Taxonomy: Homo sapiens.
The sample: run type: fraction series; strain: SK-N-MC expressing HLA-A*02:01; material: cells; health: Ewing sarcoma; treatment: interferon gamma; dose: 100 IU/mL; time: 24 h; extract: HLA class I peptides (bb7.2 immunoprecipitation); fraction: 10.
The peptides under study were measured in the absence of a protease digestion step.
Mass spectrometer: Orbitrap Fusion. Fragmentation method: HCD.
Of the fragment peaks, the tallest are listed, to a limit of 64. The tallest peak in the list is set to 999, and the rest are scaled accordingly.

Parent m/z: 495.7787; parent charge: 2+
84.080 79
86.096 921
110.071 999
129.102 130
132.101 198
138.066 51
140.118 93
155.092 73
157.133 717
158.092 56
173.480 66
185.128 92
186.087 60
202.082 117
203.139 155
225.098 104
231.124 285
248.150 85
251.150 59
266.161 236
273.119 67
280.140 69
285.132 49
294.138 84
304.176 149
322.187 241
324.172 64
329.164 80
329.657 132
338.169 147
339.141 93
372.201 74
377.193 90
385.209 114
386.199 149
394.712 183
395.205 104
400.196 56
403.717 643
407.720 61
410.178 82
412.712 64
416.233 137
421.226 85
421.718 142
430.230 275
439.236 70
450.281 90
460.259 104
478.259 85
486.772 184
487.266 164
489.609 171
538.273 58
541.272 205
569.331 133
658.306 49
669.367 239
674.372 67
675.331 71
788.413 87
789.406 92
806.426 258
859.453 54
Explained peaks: 132.10 is y1 | 203.14 is y2 | 541.27 is y5 | 669.37 is y6 | 806.43 is y7 | 403.72 is y7^2 | 460.26 is y8^2 | 185.13 is b2 | 322.19 is b3 | 450.28 is b4 | 674.37 is b6 | 788.41 is b7 | 394.71 is b7^2 | 859.45 is b8 | 430.23 is b8^2 | 386.20 is y4-18 | 789.41 is y7-17 | 395.21 is y7-17^2 | 304.18 is b3-18 | 569.33 is b5-18 | 421.23 is b8-18^2 | 421.72 is b8-17^2 | 157.13 is a2 | 486.77 is p-18^2 | 487.27 is p-17^2 | 158.09 is internal NA-28 | 186.09 is internal NA | 202.08 is internal SN | 225.10 is internal HS | 251.15 is internal LH | 266.16 is internal HK | 273.12 is internal SNA | 339.14 is internal HSN | 410.18 is internal HSNA | 84.08 is K-17 immonium | 86.10 is L/I immonium | 110.07 is H immonium
Likeliest peptide: ALHKHSNAL, 0.99
Explained intensity: 75%
Bonds covered: 7 of 8
Organism: Homo sapiens
Order taken from the database: H5-S6